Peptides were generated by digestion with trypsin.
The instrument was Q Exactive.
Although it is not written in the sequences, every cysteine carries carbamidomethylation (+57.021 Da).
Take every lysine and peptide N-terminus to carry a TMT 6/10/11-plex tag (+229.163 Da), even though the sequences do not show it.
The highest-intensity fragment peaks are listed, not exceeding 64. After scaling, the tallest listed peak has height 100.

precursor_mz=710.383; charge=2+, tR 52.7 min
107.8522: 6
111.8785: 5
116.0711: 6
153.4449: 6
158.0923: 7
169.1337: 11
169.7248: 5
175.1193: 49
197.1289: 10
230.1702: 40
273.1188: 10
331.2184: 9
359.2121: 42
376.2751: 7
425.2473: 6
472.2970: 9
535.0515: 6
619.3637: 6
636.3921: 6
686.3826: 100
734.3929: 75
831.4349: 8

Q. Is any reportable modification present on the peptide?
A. Nope.

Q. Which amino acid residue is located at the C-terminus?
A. Arginine, symbol R.

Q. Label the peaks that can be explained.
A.
175.1193,y(1) +R
686.3826,y(6)
359.2121,b(1) +E
472.2970,b(2) +L
619.3637,b(3) +F
734.3929,b(4) +D
831.4349,b(5) +P
158.0923,y(1)-NH3
273.1188,y(2)-NH3
331.2184,a(1)
169.1337,int(PV-CO)
197.1289,int(PV)
230.1702,tag ion

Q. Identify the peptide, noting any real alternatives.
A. ELFDPVISDR (99%)

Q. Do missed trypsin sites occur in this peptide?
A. None.